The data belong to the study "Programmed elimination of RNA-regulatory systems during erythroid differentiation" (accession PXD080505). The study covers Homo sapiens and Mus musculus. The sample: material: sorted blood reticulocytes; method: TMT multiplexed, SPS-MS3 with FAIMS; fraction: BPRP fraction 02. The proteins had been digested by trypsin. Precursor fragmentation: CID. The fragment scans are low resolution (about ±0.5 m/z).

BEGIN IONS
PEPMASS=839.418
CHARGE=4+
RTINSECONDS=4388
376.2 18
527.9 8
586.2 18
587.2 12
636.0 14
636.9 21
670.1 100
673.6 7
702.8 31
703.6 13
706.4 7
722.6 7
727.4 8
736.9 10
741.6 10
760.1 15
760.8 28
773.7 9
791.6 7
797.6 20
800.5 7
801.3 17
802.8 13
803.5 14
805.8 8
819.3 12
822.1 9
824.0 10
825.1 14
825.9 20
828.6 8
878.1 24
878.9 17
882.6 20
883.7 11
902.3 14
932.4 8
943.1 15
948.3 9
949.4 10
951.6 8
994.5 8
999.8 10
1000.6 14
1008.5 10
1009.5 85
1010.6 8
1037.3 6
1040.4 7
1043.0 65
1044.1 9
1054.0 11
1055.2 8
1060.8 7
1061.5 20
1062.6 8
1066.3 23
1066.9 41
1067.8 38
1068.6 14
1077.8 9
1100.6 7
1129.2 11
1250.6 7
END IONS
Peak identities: none made
Top hit: no reliable match
Precursor neutral mass: 3353.643 Da